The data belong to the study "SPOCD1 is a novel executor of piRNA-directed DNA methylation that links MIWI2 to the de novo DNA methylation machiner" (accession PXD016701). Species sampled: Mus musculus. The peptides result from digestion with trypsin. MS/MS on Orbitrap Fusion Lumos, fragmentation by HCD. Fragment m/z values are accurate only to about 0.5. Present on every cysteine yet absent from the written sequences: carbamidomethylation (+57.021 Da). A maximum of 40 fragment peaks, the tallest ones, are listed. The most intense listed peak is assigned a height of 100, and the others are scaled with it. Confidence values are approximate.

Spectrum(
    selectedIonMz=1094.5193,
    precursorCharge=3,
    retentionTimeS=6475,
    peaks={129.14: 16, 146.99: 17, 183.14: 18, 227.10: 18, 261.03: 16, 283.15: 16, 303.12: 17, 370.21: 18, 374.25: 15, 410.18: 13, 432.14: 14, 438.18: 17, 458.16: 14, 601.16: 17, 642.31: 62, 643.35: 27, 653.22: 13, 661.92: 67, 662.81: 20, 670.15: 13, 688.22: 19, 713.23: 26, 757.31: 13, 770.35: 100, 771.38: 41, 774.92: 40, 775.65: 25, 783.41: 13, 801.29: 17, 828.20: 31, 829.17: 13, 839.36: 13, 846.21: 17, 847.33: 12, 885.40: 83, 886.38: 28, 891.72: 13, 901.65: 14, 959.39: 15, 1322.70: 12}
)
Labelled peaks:
303.12  y2 +QR
432.14  y3 +E
642.31  y5 +PL
713.23  y6 +A
770.35  y7 +G
885.40  y8 +D
1322.70  y13
661.92  y13++
774.92  y15++ +PE
261.03  b2 +ME
374.25  b3 +L
688.22  b6 +EQG
801.29  b7 +L
959.39  b9 +SA
670.15  b6-H2O
783.41  b7-H2O
643.35  y5 isotope
771.38  y7 isotope
886.38  y8 isotope
Ranked matches:
1) MELEQGLSAPANSCASSPEPLGGLDGAPLEQR	fairly confident, 90%
Precursor error: +0.6 ppm
Intensity explained: 64%
Cleavages seen: 13 of 31